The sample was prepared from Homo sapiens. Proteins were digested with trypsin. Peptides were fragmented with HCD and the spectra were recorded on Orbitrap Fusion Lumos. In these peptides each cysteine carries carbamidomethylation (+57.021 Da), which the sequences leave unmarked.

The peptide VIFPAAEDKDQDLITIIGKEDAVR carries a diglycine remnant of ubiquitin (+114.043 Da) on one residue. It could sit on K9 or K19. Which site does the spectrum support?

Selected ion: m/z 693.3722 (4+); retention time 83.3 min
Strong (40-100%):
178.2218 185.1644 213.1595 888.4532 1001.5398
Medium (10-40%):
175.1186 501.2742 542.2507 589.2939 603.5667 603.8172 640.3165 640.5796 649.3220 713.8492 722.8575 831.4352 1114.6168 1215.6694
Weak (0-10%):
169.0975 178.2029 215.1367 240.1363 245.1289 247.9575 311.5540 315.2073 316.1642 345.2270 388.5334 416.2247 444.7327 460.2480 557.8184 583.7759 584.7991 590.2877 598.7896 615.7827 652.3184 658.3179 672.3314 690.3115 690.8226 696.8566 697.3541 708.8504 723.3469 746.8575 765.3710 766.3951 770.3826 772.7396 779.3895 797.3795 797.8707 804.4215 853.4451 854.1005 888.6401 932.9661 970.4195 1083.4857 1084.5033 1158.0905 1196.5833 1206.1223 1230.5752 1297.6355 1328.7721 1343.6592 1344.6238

Site assignment: K19 (VIFPAAEDKDQDLITIIGK[GG]EDAVR). Fits K19, not K9: y7 at 888.4532, y8 at 1001.5398 and y10 at 1215.6694.

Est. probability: 99%
Fragment assignments:
175.1186	y1
345.2270	y3
460.2480	y4
589.2939	y5
831.4352	y6
416.2247	y6^2
888.4532	y7
444.7327	y7^2
1001.5398	y8
501.2742	y8^2
1114.6168	y9
557.8184	y9^2
1215.6694	y10
1328.7721	y11
1206.1223	y21^2
804.4215	y21^3
603.5667	y21^4
853.4451	y22^3
213.1595	b2
1196.5833	b11-18
598.7896	b11-18^2
185.1644	a2
169.0975	int. PA
240.1363	int. PAA
245.1289	int. FP
316.1642	int. FPA
603.8172	y21^4 iso1